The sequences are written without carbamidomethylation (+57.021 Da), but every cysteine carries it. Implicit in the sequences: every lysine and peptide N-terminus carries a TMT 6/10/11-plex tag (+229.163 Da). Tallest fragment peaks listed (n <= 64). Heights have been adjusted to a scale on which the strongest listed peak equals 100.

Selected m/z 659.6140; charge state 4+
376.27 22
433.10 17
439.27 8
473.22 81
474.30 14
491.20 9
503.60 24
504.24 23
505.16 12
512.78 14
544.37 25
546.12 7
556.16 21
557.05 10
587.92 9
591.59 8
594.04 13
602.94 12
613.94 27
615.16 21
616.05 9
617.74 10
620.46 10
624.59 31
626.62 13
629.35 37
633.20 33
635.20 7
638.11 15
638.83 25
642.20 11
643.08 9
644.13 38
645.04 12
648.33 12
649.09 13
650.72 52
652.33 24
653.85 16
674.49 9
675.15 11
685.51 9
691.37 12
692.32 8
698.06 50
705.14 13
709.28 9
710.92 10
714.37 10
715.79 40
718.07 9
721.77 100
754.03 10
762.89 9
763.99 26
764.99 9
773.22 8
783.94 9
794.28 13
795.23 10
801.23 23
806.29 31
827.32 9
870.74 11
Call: APDPAITESDSPGVGVAGVAAAPK (0.90)
PTMs: only the fixed ones; Chemical formula: C110[13C]8H193N27[15N]2O38; Calculated monoisotopic mass: 2634.4270 Da; Matched intensity: 17%; Backbone bonds with an ion: 7 of 23; Source protein: Tyrosine-protein kinase ABL2 (Abl2, Q4JIM5); Residues: 866-889; Order taken from the database: A1-I6, T7-E8, D10-V14, G15-A21
Annotated peaks: y1 at 376.27; y2 at 473.22; y2 isotope at 474.30; y3 at 544.37; y15++ at 762.89; b14++ at 783.94; b6 at 794.28; y16++ at 806.29

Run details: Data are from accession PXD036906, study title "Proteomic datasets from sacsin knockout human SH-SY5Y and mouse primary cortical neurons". Sample organism: Mus musculus. Proteolysis: trypsin. MS/MS fragmentation: CID. MS2 resolution: low (0.5 m/z tolerance).